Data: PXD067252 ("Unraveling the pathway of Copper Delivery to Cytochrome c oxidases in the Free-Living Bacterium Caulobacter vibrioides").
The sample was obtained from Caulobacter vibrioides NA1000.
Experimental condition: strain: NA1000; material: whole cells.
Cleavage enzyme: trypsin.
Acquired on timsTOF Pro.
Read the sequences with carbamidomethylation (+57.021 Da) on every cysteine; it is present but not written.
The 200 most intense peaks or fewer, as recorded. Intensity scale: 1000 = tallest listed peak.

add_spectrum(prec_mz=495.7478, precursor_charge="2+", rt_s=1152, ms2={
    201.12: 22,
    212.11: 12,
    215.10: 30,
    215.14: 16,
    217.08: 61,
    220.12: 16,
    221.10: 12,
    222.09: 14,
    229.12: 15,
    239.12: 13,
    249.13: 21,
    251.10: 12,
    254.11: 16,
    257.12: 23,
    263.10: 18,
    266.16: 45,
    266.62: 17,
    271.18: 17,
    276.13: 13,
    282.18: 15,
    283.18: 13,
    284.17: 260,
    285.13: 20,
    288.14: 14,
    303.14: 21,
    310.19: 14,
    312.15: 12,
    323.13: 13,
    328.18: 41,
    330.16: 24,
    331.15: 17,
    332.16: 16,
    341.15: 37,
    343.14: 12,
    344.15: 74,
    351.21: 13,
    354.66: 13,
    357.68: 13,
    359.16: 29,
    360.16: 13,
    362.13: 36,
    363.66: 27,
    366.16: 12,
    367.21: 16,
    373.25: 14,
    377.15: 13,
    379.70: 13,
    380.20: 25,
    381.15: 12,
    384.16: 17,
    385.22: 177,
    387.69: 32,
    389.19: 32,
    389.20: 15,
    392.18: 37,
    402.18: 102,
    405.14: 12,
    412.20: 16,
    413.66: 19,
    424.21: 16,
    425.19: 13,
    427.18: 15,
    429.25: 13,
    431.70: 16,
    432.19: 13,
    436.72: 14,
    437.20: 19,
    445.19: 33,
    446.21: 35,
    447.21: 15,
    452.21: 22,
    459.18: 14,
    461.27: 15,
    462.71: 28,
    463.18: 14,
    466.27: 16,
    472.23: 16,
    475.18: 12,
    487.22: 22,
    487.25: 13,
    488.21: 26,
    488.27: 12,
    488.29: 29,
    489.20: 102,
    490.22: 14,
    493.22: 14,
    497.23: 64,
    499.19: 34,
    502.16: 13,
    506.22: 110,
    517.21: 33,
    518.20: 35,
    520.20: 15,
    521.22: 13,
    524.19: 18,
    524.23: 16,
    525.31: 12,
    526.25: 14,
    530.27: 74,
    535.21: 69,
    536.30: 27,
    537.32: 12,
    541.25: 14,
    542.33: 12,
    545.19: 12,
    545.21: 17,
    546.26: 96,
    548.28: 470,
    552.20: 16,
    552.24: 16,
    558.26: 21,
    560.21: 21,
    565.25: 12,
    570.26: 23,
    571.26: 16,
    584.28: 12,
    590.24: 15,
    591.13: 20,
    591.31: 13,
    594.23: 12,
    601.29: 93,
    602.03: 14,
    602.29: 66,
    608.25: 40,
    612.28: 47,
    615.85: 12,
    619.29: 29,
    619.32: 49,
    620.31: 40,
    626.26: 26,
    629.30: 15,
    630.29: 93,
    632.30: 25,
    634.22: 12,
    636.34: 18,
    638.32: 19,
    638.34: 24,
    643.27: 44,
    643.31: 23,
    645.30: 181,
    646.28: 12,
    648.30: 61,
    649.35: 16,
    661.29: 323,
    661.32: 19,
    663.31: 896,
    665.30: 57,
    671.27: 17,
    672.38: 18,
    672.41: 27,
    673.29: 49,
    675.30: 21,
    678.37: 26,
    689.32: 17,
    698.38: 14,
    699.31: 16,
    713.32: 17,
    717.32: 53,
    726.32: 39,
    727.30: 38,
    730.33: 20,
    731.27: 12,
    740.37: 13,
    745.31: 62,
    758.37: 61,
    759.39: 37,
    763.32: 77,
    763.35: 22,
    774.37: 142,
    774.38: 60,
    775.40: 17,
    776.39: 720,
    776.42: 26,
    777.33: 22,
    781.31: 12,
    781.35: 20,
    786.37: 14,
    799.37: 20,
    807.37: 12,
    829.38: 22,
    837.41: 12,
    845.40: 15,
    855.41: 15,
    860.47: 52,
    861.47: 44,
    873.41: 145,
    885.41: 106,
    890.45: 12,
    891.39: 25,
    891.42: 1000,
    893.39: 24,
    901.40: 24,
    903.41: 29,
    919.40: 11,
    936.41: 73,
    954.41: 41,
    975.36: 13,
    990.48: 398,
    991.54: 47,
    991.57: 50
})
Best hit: VDIDYTHK
Reliability: 99%
PTMs: none | Molecular formula: C44H67N11O15 | Matched intensity: 49% | Bond coverage: 6 of 7 | Measured neutral mass: 989.481 Da
Marked peaks: 215.10 b2, 229.12 int. DI, 266.16 y2-H2O, 284.17 y2, 328.18 b3, 332.16 y5^2+, 367.21 y3-H2O, 379.70 y6-H2O^2+, 384.16 int. YTH-H2O, 385.22 y3, 392.18 int. IDY, 402.18 int. YTH, 437.20 y7-H2O^2+, 446.21 y7^2+, 517.21 int. DYTH, 530.27 y4-H2O, 548.28 y4, 645.30 y5-H2O, 646.28 y5-NH3, 663.31 y5, 689.32 b6-H2O, 758.37 y6-H2O, 776.39 y6, 873.41 y7-H2O, 891.42 y7, 990.48 precursor